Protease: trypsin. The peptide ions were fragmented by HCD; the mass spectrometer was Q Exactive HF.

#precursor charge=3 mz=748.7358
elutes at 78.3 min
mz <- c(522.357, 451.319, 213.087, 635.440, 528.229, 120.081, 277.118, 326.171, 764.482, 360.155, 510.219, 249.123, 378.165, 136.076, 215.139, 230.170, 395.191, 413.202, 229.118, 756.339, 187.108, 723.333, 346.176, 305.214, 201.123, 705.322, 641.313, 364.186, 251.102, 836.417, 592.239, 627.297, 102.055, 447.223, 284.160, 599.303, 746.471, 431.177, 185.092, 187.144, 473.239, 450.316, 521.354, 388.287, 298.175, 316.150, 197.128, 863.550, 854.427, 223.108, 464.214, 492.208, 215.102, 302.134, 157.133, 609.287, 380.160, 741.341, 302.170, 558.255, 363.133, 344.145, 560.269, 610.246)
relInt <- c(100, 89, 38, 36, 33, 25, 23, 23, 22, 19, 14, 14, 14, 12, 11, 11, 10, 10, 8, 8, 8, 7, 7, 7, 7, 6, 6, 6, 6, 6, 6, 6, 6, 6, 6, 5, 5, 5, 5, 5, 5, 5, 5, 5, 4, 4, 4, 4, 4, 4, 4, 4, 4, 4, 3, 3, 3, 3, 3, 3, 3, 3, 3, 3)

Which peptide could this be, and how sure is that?
FETLSYLPDLSDVELAK(tmtpro) [99%]

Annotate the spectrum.
451.319 y1, 522.357 y2, 635.440 y3, 764.482 y4, 863.550 y5, 277.118 b2, 378.165 b3, 741.341 b6, 854.427 b7, 746.471 y4-H2O, 360.155 b3-H2O, 473.239 b4-H2O, 560.269 b5-H2O, 723.333 b6-H2O, 836.417 b7-H2O, 249.123 a2, 185.092 int PD-CO, 187.108 int DV-CO, 187.144 int TL-CO, 197.128 int TL-H2O, 201.123 int LS, 213.087 int PD, 215.102 int DV, 215.139 int TL, 223.108 int SY-CO, 229.118 int DL, 251.102 int SY, 284.160 int TLS-H2O, 302.134 int SDV, 302.170 int TLS, 316.150 int DLS, 326.171 int LPD, 344.145 int DVE, 346.176 int LSY-H2O, 364.186 int LSY, 413.202 int PDLS, 431.177 int DLSD, 528.229 int PDLSD, 627.297 int PDLSDV, 102.055 imm. E, 120.081 imm. F, 136.076 imm. Y, 305.214 cleaved tag

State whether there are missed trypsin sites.
It has none.

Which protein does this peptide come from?
Ribulose bisphosphate carboxylase small subunit 2B, chloroplastic (RBCS-2B, P10797), residues 67 to 83 (shared; other genes: 3).